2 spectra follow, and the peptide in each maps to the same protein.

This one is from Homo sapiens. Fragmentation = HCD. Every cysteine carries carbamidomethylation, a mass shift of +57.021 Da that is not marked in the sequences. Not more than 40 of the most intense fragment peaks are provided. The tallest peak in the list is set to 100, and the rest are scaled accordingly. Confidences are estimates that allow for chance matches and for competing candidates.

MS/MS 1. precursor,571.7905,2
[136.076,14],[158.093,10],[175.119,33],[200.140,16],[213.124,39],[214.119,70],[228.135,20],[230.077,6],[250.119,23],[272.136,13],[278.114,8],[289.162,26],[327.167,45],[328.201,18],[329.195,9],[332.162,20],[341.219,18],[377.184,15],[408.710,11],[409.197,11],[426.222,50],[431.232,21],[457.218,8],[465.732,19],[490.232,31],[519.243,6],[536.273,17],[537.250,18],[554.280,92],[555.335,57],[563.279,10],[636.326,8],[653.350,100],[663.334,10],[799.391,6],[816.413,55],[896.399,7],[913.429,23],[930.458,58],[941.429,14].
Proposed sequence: [Acetyl]-AVNYVQHNR - 0.99
Interpreted peaks:
[136.076,14] <Y immonium>,[158.093,10] <y1-NH3>,[175.119,33] <y1>,[200.140,16] <int. VQ-CO>,[213.124,39] <b2>,[214.119,70] <int. VN>,[228.135,20] <int. VQ>,[230.077,6] <n/a>,[250.119,23] <int. NY-CO>,[272.136,13] <y2-NH3>,[278.114,8] <int. NY>,[289.162,26] <y2>,[327.167,45] <b3>,[328.201,18] <n/a>,[329.195,9] <n/a>,[332.162,20] <n/a>,[341.219,18] <n/a>,[377.184,15] <int. VNY>,[408.710,11] <y6^2+>,[409.197,11] <y3-NH3>,[426.222,50] <y3>,[431.232,21] <n/a>,[457.218,8] <y7-NH3^2+>,[465.732,19] <y7^2+>,[490.232,31] <b4>,[519.243,6] <n/a>,[536.273,17] <y4-H2O>,[537.250,18] <y4-NH3>,[554.280,92] <y4>,[555.335,57] <n/a>,[563.279,10] <p-NH3^2+>,[636.326,8] <y5-NH3>,[653.350,100] <y5>,[663.334,10] <n/a>,[799.391,6] <y6-NH3>,[816.413,55] <y6>,[896.399,7] <n/a>,[913.429,23] <y7-NH3>,[930.458,58] <y7>,[941.429,14] <n/a>.

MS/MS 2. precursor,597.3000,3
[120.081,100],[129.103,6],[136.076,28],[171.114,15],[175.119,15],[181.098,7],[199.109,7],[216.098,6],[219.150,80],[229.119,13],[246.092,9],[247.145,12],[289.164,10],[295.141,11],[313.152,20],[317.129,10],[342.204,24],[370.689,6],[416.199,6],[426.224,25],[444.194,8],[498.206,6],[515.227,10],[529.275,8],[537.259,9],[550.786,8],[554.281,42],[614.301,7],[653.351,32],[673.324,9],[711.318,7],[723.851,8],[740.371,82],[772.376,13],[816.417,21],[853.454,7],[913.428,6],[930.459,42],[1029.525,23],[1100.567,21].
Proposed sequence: FVPTNMAVNYVQHNR - 0.99
Interpreted peaks:
[120.081,100] <F immonium>,[129.103,6] <n/a>,[136.076,28] <Y immonium>,[171.114,15] <int. AV>,[175.119,15] <y1>,[181.098,7] <int. PT-H2O>,[199.109,7] <int. PT>,[216.098,6] <int. TN>,[219.150,80] <a2>,[229.119,13] <n/a>,[246.092,9] <int. NM>,[247.145,12] <b2>,[289.164,10] <y2>,[295.141,11] <int. PTN-H2O>,[313.152,20] <int. PTN>,[317.129,10] <int. NMA>,[342.204,24] <n/a>,[370.689,6] <n/a>,[416.199,6] <int. NMAV>,[426.224,25] <y3>,[444.194,8] <int. PTNM>,[498.206,6] <n/a>,[515.227,10] <int. PTNMA>,[529.275,8] <n/a>,[537.259,9] <y4-NH3>,[550.786,8] <y9^2+>,[554.281,42] <y4>,[614.301,7] <int. PTNMAV>,[653.351,32] <y5>,[673.324,9] <y11^2+>,[711.318,7] <n/a>,[723.851,8] <y12^2+>,[740.371,82] <n/a>,[772.376,13] <y13^2+>,[816.417,21] <y6>,[853.454,7] <n/a>,[913.428,6] <y7-NH3>,[930.459,42] <y7>,[1029.525,23] <y8>,[1100.567,21] <y9>.

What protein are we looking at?
Splicing factor C9orf78 (C9orf78, Q9NZ63).

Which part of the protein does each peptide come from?
FVPTNMAVNYVQHNR (212-226), AVNYVQHNR (218-226).

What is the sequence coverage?
The protein has 289 residues and they cover 15 of them (5%).